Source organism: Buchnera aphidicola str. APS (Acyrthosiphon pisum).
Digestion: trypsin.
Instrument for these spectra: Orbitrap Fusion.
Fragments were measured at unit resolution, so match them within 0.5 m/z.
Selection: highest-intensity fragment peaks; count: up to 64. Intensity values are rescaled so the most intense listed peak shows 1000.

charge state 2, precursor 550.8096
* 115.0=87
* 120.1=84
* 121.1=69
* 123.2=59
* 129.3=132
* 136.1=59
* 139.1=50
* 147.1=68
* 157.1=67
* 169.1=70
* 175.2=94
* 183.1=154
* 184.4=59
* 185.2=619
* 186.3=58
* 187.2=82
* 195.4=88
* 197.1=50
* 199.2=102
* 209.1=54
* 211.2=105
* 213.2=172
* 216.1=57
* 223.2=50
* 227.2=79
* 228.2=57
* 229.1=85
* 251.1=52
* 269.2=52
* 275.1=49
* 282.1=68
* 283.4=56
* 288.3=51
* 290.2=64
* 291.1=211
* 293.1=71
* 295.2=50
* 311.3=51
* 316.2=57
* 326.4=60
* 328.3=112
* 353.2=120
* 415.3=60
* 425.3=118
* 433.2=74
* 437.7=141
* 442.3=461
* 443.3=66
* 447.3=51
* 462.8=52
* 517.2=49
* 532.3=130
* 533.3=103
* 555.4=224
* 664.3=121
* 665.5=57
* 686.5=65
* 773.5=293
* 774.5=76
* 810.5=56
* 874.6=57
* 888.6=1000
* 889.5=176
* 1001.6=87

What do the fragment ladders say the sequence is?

For the precursor at m/z 550.8096 in charge state 2+, the neutral mass is 1099.605 Da.

Start at 19.018 (water plus a proton) and follow the y series from the C-terminus:
y1 175.2: +156.2 = R
y 442.3: +267.1 = a gap, left open
y 555.4: +113.1 = L/I
y 686.5: +131.1 = M
y 773.5: +87.0 = S
y 888.6: +115.1 = D
y 1001.6: +113.0 = L/I
Beyond the last y ion, up to the whole peptide (MH+): 99.0 = V

Reading from the N-terminal end, the b series starts at a proton (1.007):
b2 213.2: +212.2 = a gap, perhaps D + P, or L/I + V
b3 328.3: +115.1 = D
b4 415.3: +87.0 = S

Putting the steps together: VLDSML<gap 267.1>R. This is not a full sequence. L is written for L/I.

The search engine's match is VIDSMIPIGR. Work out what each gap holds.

The gap of 267.1 is PIG, calculated 267.158.
Calculated mass 1099.606 Da; observed 1099.605 Da.

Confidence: 99%
Peak assignments: 157.1 = y(1)-18, 175.2 = y(1), 185.2 = a(2), 213.2 = b(2), 328.3 = b(3), 415.3 = b(4), 425.3 = y(4)-17, 442.3 = y(4), 443.3 = y(4) M+1, 555.4 = y(5), 686.5 = y(6), 773.5 = y(7), 774.5 = y(7) M+1, 888.6 = y(8), 889.5 = y(8) M+1, 1001.6 = y(9)